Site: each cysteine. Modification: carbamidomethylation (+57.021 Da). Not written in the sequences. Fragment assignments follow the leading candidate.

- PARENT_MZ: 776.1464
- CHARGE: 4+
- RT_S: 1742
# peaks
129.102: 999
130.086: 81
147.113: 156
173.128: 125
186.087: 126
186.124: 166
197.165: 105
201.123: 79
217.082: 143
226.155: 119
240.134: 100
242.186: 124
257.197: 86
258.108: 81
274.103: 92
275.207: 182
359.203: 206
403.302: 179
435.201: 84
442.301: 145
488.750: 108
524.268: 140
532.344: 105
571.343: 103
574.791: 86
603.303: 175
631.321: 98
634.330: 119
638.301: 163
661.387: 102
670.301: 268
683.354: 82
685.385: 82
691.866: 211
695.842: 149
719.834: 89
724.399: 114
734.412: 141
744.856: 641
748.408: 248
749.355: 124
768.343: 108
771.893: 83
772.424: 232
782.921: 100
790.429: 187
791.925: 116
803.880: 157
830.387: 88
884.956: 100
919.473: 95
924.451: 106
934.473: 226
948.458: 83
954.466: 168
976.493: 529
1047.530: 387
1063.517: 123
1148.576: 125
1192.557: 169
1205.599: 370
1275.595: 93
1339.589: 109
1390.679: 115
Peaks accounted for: 129.102 = y_1-H2O | 976.493 = y_8 | 1047.530 = y_9 | 1205.599 = y_11 | 748.408 = b_14²⁺ | 772.424 = b_7 | 691.866 = b_13²⁺ | 790.429 = y_6 | 275.207 = y_2 | 403.302 = y_3 | 603.303 = y_11²⁺ | 803.880 = y_15²⁺ | 147.113 = y_1 | 695.842 = y_13²⁺ | 442.301 = b_4 | 217.082 = internal SE | 524.268 = y_9²⁺ | 186.087 = internal GQ | 173.128 = internal TV-CO | 1148.576 = y_10 | 242.186 = b_2 | 226.155 = internal PK | 791.925 = b_15²⁺ | 1390.679 = y_13 | 488.750 = y_8²⁺ | 924.451 = y_18²⁺ | 532.344 = y_4 | 571.343 = b_5 | 661.387 = y_5 | 884.956 = b_17²⁺ | 782.921 = b_15-H2O²⁺ | 919.473 = y_7 | 274.103 = internal SEG | 257.197 = y_2-H2O | 574.791 = y_10²⁺ | 771.893 = prec-NH3⁴⁺ | 683.354 = b_13-NH3²⁺ | 685.385 = b_6 | 258.108 = internal QE | 130.086 = y_1-NH3 | 201.123 = internal TV
Top candidate: KLTVENSPKQEAGISEGQGTAGEEEEKKK
Certainty: very high, 99%
PTMs: none | Chemical formula: C129H217N37O51 | Error: +1.3 ppm | Bond coverage: 22 of 28 | From protein: Density-regulated protein (DENR, O43583) | Position in protein: 67-95 | Species: Homo sapiens | Measured neutral mass: 3100.556 Da

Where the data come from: Organism(s): Homo sapiens. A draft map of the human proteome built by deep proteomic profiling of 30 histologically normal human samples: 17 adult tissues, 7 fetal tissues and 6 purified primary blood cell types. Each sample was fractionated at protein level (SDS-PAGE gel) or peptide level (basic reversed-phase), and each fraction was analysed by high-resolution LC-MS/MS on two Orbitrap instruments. Sample details: clinical group: histologically normal; time: fetal; material: liver; extract: basic reversed-phase peptide fractionation; method: basic reversed-phase fractionation, LTQ Orbitrap Elite; fraction: 07. The experiment used HCD for fragmentation.